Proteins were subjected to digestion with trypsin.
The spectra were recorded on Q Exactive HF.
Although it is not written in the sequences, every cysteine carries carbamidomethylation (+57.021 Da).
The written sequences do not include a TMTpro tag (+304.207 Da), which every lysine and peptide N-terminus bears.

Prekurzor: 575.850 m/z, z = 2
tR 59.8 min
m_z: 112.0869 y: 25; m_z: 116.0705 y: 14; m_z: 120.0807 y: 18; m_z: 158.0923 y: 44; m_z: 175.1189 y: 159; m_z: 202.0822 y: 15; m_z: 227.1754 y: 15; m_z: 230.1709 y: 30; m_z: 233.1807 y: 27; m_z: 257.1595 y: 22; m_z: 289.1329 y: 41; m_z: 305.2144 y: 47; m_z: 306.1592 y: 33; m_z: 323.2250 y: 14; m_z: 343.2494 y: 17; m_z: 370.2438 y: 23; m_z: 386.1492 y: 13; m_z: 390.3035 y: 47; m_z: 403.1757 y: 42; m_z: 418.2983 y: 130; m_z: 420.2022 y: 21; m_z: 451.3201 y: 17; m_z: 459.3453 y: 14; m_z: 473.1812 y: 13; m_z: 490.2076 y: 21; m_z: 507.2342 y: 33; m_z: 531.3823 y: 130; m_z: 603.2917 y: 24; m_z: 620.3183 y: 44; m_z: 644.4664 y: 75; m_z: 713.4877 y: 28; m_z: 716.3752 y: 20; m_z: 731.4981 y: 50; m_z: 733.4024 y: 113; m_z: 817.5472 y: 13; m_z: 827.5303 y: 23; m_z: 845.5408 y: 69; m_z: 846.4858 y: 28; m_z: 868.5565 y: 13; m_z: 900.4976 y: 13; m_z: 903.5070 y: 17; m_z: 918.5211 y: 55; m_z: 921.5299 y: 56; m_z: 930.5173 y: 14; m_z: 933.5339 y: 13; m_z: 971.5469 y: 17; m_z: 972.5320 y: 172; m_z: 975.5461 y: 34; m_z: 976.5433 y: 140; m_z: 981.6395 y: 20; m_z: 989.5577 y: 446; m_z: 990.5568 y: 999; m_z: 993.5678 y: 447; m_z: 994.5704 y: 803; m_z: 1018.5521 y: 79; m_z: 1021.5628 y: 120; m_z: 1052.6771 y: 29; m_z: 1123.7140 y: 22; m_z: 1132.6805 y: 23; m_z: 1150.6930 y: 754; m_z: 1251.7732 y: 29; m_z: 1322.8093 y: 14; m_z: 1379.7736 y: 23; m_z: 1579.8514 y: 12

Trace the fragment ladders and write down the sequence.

The uncharged mass of the precursor at m/z 575.850 (2+) is 1149.685 Da.

The y ladder begins at 19.018 (water plus a proton) and is read from the C-terminus:
y1 175.1189: +156.1011 = R
y2 306.1592: +131.0403 = M
y3 420.2022: +114.0430 = N
y4 507.2342: +87.0320 = S
y5 620.3183: +113.0841 = L/I
y6 733.4024: +113.0841 = L/I
From the last y ion to the intact peptide (MH+): 417.29 = L/I with the terminal +304.21

We read the b series from the N-terminus, starting from a proton (1.007):
b1 418.2983: +417.2910 = L/I with the terminal +304.21
b2 531.3823: +113.0840 = L/I
b3 644.4664: +113.0841 = L/I
b4 731.4981: +87.0317 = S
b5 845.5408: +114.0427 = N
Difference between MH+ less water and the last b ion: 287.14 = maybe M + R, or T + W; order not shown

The matched peptide is IILSNMR, calculated mass 1149.686 Da. Note that the steps do not separate L from I.

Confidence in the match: 0.99
Assigned peaks: 112.0869 imm R-NH3, 158.0923 y1-NH3, 175.1189 y1, 289.1329 y2-NH3, 305.2144 intact tag, 306.1592 y2, 390.3035 a1, 403.1757 y3-NH3, 418.2983 b1, 420.2022 y3, 490.2076 y4-NH3, 507.2342 y4, 531.3823 b2, 603.2917 y5-NH3, 620.3183 y5, 644.4664 b3, 713.4877 b4-H2O, 716.3752 y6-NH3, 731.4981 b4, 733.4024 y6, 817.5472 a5, 827.5303 b5-H2O, 845.5408 b5, 1150.6930 prec